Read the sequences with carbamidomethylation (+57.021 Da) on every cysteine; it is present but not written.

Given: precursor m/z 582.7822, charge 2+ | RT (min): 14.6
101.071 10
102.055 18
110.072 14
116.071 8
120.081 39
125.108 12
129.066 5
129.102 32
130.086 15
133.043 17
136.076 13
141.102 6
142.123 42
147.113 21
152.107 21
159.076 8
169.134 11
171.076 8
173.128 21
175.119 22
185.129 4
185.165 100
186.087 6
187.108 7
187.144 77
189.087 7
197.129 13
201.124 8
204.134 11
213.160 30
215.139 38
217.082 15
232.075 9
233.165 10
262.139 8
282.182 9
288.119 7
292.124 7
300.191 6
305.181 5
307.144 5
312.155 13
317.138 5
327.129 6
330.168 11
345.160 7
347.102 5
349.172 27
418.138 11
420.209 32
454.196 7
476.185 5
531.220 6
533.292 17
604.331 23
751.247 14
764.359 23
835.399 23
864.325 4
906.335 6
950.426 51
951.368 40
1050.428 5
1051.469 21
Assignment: LTDACALASDK
Confidence: confident, 99%
Modified residues: only the fixed ones; Chemical formula: C47H81N13O19S; Theoretical neutral mass: 1163.5492 Da; Explained intensity: 45%; Protein: Talin rod domain-containing protein 1 (TLNRD1, Q9H1K6); Neutral mass: 1163.550 Da; Order not shown by the fragments: none
Annotation: y1-H2O = 129.10; y1-NH3 = 130.09; immonium C(cam) = 133.04; y1 = 147.11; a2 = 187.14; b2-H2O = 197.13; b2 = 215.14; y2 = 262.14; internal TDA = 288.12; b3-H2O = 312.16; b3 = 330.17; internal CAL = 345.16; internal DAC = 347.10; y3 = 349.17; internal DACA = 418.14; y4 = 420.21; y5 = 533.29; y6 = 604.33; y7 = 764.36; y8 = 835.40; y9 = 950.43; y10 = 1051.47

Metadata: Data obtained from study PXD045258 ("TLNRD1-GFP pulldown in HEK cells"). The sample analysed here came from Homo sapiens. Cleavage enzyme: trypsin. How were the spectra acquired? On Orbitrap Fusion Lumos, using HCD.